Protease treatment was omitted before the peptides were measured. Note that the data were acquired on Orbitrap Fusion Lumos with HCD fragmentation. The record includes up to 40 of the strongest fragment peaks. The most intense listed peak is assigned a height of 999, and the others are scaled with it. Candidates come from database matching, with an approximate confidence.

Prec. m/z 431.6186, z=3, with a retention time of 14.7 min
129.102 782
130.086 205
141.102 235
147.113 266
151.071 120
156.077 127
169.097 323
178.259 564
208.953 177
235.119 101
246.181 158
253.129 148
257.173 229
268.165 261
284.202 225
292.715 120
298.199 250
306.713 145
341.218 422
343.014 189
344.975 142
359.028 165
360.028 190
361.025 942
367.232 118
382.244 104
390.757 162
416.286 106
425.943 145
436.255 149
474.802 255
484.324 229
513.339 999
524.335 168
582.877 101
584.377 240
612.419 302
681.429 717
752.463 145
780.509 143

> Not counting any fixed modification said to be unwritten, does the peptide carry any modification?
None.

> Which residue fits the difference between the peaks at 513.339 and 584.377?
Observed 71.038, residue mass 71.037, matched to alanine (A).

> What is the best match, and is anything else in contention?
KGKKVAPAPAVVK
Certainty: almost certain, 99%

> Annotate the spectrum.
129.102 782 y1-H2O
130.086 205 y1-NH3
141.102 235 ?
147.113 266 y1
151.071 120 ?
156.077 127 ?
169.097 323 b2-NH3
178.259 564 ?
208.953 177 ?
235.119 101 ?
246.181 158 y2
253.129 148 ?
257.173 229 y5²⁺
268.165 261 int(VAP)
284.202 225 ?
292.715 120 ?
298.199 250 b6-NH3²⁺
306.713 145 b6²⁺
341.218 422 y7²⁺
343.014 189 ?
344.975 142 ?
359.028 165 ?
360.028 190 ?
361.025 942 ?
367.232 118 int(PAVV)
382.244 104 b8-NH3²⁺
390.757 162 b8²⁺
416.286 106 y4
425.943 145 prec-NH3³⁺
436.255 149 int(PAPAV)
474.802 255 b10²⁺
484.324 229 ?
513.339 999 y5
524.335 168 b11²⁺
582.877 101 y12²⁺
584.377 240 y6
612.419 302 b6
681.429 717 y7
752.463 145 y8
780.509 143 b8

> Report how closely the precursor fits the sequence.
The mass error is 0.0 ppm, as the calculated m/z is 431.6186.

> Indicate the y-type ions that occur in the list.
y1, y2, y4, y5, y6, y7, y8 and y12.